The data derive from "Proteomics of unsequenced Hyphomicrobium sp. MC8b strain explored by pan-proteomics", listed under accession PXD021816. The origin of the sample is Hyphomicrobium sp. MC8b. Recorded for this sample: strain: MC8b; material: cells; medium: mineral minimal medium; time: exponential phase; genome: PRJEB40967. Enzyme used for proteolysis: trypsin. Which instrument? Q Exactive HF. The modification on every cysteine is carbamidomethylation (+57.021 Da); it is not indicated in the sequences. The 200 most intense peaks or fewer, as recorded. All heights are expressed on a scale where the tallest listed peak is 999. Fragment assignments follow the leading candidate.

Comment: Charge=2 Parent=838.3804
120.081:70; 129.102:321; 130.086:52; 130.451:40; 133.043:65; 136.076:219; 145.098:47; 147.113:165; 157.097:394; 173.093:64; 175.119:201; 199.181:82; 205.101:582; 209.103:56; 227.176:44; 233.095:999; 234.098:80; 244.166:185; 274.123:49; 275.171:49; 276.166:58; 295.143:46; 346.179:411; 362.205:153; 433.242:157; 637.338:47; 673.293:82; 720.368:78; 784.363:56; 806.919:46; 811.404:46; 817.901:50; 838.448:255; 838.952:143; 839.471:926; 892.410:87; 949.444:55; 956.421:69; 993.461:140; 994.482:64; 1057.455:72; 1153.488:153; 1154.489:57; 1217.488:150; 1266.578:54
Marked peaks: 147.113 [y1+], 275.171 [y2+], 362.205 [y3+], 433.242 [y4+], 637.338 [y6+], 784.363 [y7+], 956.421 [y9+], 1057.455 [y10+], 1217.488 [y11+], 233.095 [b2+], 346.179 [b3+], 129.102 [y1-H2O+], 130.086 [y1-NH3+], 720.368 [y7-CH4SO+], 892.410 [y9-CH4SO+], 993.461 [y10-CH4SO+], 1153.488 [y11-CH4SO+], 1266.578 [y12-CH4SO+], 205.101 [a2+], 199.181 [int(LL-CO)], 227.176 [int(LL)], 274.123 [int(LC)], 120.081 [imm. F], 133.043 [imm. C(cam)], 234.098 [b2+ isotope], 1154.489 [y11-CH4SO+ isotope]
Candidates:
1) TMLLCTGDM[Oxidation]GFASQK, 0.99
Precursor mass error: +2.8 ppm | Cleavages seen: 11 of 14